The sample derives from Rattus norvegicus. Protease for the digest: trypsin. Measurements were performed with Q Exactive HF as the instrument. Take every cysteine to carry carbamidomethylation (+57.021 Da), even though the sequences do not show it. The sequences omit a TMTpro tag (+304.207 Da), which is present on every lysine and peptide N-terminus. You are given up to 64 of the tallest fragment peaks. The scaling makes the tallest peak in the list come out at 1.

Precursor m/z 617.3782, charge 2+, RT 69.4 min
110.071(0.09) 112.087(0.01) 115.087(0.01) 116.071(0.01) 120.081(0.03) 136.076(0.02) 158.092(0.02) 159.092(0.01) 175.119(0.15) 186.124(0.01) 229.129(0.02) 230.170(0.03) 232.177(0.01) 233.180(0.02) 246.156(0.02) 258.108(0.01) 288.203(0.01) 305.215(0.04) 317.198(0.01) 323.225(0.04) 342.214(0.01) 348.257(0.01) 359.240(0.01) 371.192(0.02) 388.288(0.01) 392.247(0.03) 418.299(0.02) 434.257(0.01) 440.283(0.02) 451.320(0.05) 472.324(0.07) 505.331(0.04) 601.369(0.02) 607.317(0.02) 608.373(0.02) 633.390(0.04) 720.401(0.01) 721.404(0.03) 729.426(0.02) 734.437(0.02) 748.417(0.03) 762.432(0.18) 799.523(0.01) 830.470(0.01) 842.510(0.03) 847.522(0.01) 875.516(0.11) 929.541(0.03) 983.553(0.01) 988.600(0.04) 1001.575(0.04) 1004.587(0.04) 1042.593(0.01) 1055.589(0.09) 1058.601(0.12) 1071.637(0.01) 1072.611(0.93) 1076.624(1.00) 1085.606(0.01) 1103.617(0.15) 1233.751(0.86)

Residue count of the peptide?
A total of 8 residues.

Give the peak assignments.
immonium R-NH3 112.09
y1-NH3 158.09
y1 175.12
y2-NH3 229.13
y2 246.16
cleaved tag 305.22
y3-NH3 342.21
y3 359.24
b1 392.25
y4 472.32
b2 505.33
y5 601.37
p-H2O^2 608.37
b3 633.39
y6 729.43
a4 734.44
b4 762.43
y7 842.51
a5 847.52
b5 875.52
b6 988.60
p 1233.75

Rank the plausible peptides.
SLQELLAR (confident, 99%)

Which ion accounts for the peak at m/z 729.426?
Ion y6 is the peak at m/z 729.426: the last 6 residues (QELLAR), charge 1+.

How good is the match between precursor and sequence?
m/z calculated: 617.3779. Resulting error: +0.4 ppm.

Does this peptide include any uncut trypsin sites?
No missed sites.